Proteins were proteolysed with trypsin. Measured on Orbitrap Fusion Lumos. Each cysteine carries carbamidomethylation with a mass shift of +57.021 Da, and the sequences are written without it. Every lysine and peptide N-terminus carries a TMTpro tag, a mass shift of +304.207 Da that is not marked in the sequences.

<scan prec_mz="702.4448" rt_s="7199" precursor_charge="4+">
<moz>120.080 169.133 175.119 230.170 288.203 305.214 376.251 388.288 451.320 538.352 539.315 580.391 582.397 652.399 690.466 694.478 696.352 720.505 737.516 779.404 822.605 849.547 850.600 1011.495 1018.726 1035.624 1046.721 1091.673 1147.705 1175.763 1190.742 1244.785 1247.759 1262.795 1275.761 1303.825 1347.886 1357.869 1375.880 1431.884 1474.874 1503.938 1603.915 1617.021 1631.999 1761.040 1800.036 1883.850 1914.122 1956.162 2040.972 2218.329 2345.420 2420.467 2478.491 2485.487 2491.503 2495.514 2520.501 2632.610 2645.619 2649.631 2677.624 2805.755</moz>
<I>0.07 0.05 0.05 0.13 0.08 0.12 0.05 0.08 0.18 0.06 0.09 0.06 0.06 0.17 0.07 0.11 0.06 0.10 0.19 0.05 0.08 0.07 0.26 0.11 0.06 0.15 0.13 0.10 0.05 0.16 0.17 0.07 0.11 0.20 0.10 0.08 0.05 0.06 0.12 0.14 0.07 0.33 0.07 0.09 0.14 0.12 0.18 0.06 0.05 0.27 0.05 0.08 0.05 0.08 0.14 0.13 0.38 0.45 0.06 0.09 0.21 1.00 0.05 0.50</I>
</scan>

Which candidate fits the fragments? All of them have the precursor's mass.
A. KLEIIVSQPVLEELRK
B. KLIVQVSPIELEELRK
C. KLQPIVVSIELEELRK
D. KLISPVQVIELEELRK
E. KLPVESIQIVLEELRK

E, that is, KLPVESIQIVLEELRK. A count of matched b and y ions gives 9 for A, 7 for B, 8 for C, 7 for D and 18 for E.

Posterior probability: 99%
Fragment ions: b8 = 1503.938, b2 = 850.600, b6 = 1262.795, b1 = 737.516, y1 = 451.320, y7 = 1190.742, b5 = 1175.763, y15(2+) = 1035.624, y9 = 1431.884, y11 = 1631.999, b4 = 1046.721, cleaved tag = 305.214, y12 = 1761.040, b7 = 1375.880, y3 = 720.505, y6 = 1091.673, b9 = 1617.021, y8 = 1303.825, a2 = 822.605, b6-18 = 1244.785, y4 = 849.547, a4 = 1018.726, b7-18 = 1357.869, a7 = 1347.886